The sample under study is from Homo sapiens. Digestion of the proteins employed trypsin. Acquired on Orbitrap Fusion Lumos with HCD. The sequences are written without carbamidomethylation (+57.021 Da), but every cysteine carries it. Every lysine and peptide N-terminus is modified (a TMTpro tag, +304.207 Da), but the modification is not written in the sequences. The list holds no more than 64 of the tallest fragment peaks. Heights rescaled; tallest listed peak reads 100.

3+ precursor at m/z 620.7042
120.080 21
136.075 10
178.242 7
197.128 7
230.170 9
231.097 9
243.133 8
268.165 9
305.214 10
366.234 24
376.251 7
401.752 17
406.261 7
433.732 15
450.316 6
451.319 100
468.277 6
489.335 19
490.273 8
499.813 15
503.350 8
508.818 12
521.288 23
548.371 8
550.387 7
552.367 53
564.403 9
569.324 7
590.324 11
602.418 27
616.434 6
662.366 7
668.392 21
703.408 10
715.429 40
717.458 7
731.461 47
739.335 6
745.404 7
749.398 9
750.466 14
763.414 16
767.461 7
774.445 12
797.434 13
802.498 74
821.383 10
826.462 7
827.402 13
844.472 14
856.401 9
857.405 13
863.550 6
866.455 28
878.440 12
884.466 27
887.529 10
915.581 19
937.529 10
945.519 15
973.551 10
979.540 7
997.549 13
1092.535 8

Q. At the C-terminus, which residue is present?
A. That is lysine (K).

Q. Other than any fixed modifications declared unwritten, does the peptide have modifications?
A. The answer is no.

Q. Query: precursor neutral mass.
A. 1859.091 Da, found by subtracting 1.00728 from the m/z and multiplying the difference by 3.

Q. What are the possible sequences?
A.
#1 TYVESILEGIK	0.99

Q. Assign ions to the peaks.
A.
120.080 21 none
136.075 10 imm(Y)
178.242 7 none
197.128 7 none
230.170 9 none
231.097 9 none
243.133 8 none
268.165 9 none
305.214 10 whole tag
366.234 24 none
376.251 7 none
401.752 17 none
406.261 7 b1
433.732 15 none
450.316 6 none
451.319 100 y1
468.277 6 none
489.335 19 none
490.273 8 none
499.813 15 none
503.350 8 none
508.818 12 none
521.288 23 none
548.371 8 none
550.387 7 none
552.367 53 none
564.403 9 y2
569.324 7 b2
590.324 11 none
602.418 27 none
616.434 6 none
662.366 7 none
668.392 21 b3
703.408 10 none
715.429 40 none
717.458 7 none
731.461 47 none
739.335 6 none
745.404 7 none
749.398 9 none
750.466 14 y4
763.414 16 none
767.461 7 none
774.445 12 none
797.434 13 b4
802.498 74 none
821.383 10 none
826.462 7 none
827.402 13 none
844.472 14 none
856.401 9 none
857.405 13 none
863.550 6 y5
866.455 28 b5-H2O
878.440 12 none
884.466 27 b5
887.529 10 none
915.581 19 none
937.529 10 none
945.519 15 none
973.551 10 none
979.540 7 b6-H2O
997.549 13 b6
1092.535 8 none